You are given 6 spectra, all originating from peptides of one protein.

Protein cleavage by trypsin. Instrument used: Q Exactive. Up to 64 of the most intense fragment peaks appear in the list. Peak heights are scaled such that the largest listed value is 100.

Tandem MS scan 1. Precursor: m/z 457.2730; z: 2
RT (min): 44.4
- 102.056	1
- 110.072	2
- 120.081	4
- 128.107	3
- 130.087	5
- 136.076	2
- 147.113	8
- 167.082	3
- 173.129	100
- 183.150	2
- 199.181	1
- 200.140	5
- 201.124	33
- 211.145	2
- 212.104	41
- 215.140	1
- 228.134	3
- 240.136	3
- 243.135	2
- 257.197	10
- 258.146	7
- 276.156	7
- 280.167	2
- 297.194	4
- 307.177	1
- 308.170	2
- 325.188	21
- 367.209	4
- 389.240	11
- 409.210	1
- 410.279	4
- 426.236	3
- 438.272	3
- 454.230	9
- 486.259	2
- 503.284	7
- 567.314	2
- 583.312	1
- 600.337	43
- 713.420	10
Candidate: SLLPNIEK (confidence 0.99)
Ions assigned:
m/z 102.056: imm E
m/z 130.087: y1-17
m/z 147.113: y1
m/z 173.129: a2
m/z 183.150: LP-28 internal
m/z 200.140: NI-28 internal
m/z 201.124: b2
m/z 211.145: LP internal
m/z 212.104: PN internal
m/z 215.140: IE-28 internal
m/z 228.134: NI internal
m/z 243.135: IE internal
m/z 258.146: y2-18
m/z 276.156: y2
m/z 325.188: LPN internal
m/z 389.240: y3
m/z 438.272: LLPN internal
m/z 454.230: PNIE internal
m/z 486.259: y4-17
m/z 503.284: y4
m/z 583.312: y5-17
m/z 600.337: y5
m/z 713.420: y6

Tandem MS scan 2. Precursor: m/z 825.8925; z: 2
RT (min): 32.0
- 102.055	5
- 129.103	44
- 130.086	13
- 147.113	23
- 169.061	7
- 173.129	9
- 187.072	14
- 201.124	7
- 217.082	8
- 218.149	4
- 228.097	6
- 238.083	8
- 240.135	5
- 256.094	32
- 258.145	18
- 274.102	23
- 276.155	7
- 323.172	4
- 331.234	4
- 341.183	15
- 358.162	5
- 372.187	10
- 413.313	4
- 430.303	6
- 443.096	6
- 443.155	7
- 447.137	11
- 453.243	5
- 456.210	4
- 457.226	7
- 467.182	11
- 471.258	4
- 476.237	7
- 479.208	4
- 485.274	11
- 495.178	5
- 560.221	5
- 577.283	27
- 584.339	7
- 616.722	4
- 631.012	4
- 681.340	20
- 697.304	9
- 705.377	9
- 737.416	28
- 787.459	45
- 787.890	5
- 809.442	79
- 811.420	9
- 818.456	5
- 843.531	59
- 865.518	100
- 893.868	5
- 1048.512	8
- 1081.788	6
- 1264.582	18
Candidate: EGSLSEDDLKTAEEK (confidence 0.99)
Ions assigned:
m/z 102.055: a1
m/z 129.103: y1-18
m/z 130.086: y1-17
m/z 147.113: y1
m/z 169.061: b2-18
m/z 187.072: b2
m/z 256.094: b3-18
m/z 258.145: y2-18
m/z 274.102: b3
m/z 276.155: y2
m/z 447.137: SEDD internal
m/z 456.210: b5-18
m/z 476.237: y4
m/z 577.283: y5
m/z 705.377: y6
m/z 818.456: y7
m/z 1048.512: y9
m/z 1264.582: y11

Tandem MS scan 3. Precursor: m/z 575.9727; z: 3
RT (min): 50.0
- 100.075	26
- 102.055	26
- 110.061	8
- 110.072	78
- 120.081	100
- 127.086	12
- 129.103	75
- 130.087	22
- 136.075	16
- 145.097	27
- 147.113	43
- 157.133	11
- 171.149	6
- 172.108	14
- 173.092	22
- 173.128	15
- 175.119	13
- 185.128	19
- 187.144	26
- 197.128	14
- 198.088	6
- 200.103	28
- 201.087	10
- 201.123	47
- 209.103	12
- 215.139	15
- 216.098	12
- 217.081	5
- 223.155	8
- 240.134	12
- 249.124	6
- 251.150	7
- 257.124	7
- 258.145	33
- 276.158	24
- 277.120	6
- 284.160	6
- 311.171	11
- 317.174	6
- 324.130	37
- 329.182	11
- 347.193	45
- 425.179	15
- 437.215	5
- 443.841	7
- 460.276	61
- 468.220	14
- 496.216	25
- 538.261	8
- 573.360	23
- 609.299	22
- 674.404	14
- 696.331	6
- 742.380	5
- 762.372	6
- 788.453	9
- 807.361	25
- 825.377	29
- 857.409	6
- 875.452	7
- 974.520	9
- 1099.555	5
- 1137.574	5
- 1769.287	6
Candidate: ATDAHISEINTILAEK (confidence 0.98)
Ions assigned:
m/z 102.055: imm E
m/z 110.072: imm H
m/z 129.103: y1-18
m/z 130.087: y1-17
m/z 145.097: a2
m/z 147.113: y1
m/z 157.133: LA-28 internal
m/z 173.092: b2
m/z 173.128: IS-28 internal
m/z 185.128: LA internal
m/z 187.144: TI-28 internal
m/z 197.128: TI-18 internal
m/z 198.088: NT-18 internal
m/z 201.087: AE internal
m/z 201.123: IS internal
m/z 209.103: AH internal
m/z 215.139: TI internal
m/z 216.098: NT internal
m/z 217.081: TD internal
m/z 223.155: HI-28 internal
m/z 251.150: HI internal
m/z 258.145: y2-18
m/z 276.158: y2
m/z 324.130: DAH internal
m/z 329.182: y3-18
m/z 347.193: y3
m/z 425.179: TDAH internal
m/z 437.215: DAHI internal
m/z 460.276: y4
m/z 468.220: a5
m/z 496.216: b5
m/z 573.360: y5
m/z 609.299: b6
m/z 674.404: y6
m/z 696.331: b7
m/z 788.453: y7
m/z 807.361: b8-18
m/z 825.377: b8

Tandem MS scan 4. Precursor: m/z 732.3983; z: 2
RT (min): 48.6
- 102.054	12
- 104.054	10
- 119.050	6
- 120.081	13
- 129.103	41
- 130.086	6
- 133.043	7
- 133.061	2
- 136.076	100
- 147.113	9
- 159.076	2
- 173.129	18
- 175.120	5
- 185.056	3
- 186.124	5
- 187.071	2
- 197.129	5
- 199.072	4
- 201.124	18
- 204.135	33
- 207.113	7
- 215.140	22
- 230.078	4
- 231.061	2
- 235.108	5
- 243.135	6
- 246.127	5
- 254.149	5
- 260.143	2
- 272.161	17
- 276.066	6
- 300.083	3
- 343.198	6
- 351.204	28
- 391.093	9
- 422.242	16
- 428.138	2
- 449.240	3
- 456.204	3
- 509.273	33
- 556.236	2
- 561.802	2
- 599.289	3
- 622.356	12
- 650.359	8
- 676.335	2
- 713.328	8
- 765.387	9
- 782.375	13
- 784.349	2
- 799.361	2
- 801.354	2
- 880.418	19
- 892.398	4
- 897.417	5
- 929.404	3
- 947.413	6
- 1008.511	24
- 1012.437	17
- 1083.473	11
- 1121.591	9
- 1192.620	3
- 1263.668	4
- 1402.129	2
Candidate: SIAALKDDFNTLR (confidence 0.99)
Ions assigned:
m/z 120.081: imm F
m/z 173.129: a2
m/z 175.120: y1
m/z 201.124: b2
m/z 254.149: b3-18
m/z 272.161: b3
m/z 343.198: b4
m/z 650.359: y5
m/z 765.387: y6
m/z 880.418: y7
m/z 1008.511: y8
m/z 1121.591: y9
m/z 1192.620: y10
m/z 1263.668: y11
Probable co-eluting peptide: ELMKDNSEYADDC(cam)ISAFGK, 3+, precursor 731.66. Ions: y1 147.113, y2 204.135, b2 243.135, y3 351.204, y4 422.242, y5 509.273, y6 622.356, y8 897.417, b8 947.413, y9 1012.437, y10 1083.473

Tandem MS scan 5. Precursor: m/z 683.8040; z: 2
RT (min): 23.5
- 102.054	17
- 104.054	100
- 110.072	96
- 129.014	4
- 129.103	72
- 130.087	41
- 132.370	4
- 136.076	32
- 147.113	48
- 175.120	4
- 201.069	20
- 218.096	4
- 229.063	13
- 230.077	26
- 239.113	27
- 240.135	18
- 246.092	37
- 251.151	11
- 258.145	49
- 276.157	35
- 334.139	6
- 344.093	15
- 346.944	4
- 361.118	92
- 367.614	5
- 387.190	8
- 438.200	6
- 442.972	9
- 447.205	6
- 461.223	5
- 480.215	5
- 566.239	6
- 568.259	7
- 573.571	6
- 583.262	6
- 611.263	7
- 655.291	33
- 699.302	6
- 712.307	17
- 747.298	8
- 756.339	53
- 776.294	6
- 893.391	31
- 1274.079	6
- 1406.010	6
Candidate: MNDIHTSYEEK (confidence 0.99)
Ions assigned:
m/z 102.054: imm E
m/z 104.054: imm M
m/z 110.072: imm H
m/z 129.103: y1-18
m/z 130.087: y1-17
m/z 136.076: imm Y
m/z 147.113: y1
m/z 218.096: a2
m/z 229.063: b2-17
m/z 230.077: ND internal
m/z 239.113: HT internal
m/z 246.092: b2
m/z 251.151: IH internal
m/z 258.145: y2-18
m/z 276.157: y2
m/z 344.093: b3-17
m/z 361.118: b3
m/z 387.190: y3-18
m/z 438.200: y7-18(2+)
m/z 447.205: y7(2+)
m/z 568.259: y4
m/z 583.262: a5
m/z 611.263: b5
m/z 655.291: y5
m/z 712.307: b6
m/z 756.339: y6
m/z 893.391: y7

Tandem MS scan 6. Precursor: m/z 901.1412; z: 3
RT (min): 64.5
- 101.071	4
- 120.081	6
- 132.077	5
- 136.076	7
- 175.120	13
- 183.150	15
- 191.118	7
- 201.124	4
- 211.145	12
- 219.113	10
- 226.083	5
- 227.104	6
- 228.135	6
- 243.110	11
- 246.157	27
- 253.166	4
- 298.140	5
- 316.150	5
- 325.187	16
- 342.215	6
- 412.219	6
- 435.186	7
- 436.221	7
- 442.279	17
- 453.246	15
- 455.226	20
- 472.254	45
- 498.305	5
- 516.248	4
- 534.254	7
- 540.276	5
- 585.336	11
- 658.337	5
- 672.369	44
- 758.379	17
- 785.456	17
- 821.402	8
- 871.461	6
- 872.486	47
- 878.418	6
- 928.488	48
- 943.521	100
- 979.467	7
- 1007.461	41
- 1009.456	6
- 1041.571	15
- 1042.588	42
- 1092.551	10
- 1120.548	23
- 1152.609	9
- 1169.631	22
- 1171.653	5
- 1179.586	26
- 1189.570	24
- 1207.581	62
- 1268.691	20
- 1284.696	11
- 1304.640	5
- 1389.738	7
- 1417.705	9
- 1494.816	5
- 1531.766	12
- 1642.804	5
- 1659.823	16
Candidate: IRVEC(cam)YGELSPLNQVASISIPEAR (confidence 0.99)
Ions assigned:
m/z 101.071: imm Q
m/z 136.076: imm Y
m/z 175.120: y1
m/z 183.150: PL-28 internal
m/z 201.124: LS internal
m/z 211.145: PL internal
m/z 227.104: PE internal
m/z 228.135: LN internal
m/z 243.110: NQ internal
m/z 246.157: y2
m/z 253.166: b2-17
m/z 298.140: PEA internal
m/z 325.187: PLN internal
m/z 412.219: SPLN internal
m/z 453.246: PLNQ internal
m/z 455.226: y4-17
m/z 472.254: y4
m/z 498.305: b4
m/z 585.336: y5
m/z 658.337: b5
m/z 672.369: y6
m/z 785.456: y7
m/z 821.402: b6
m/z 872.486: y8
m/z 878.418: b7
m/z 943.521: y9
m/z 979.467: a8
m/z 1007.461: b8
m/z 1042.588: y10
m/z 1092.551: a9
m/z 1120.548: b9
m/z 1179.586: a10
m/z 1189.570: b10-18
m/z 1207.581: b10
m/z 1284.696: y12
m/z 1304.640: b11
m/z 1417.705: b12
m/z 1494.816: y14
m/z 1531.766: b13
m/z 1642.804: b14-17
m/z 1659.823: b14

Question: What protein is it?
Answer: Ribosome-recycling factor (frr, A0A0B7GRI9, Treponema phagedenis).

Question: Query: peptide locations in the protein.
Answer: MNDIHTSYEEK (1-11), SIAALKDDFNTLR (15-27), IRVECYGELSPLNQVASISIPEAR (39-62), SLLPNIEK (72-79), EGSLSEDDLKTAEEK (144-158), ATDAHISEINTILAEK (162-177).

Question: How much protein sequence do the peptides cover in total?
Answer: That is 87 of 184 residues, so 47%.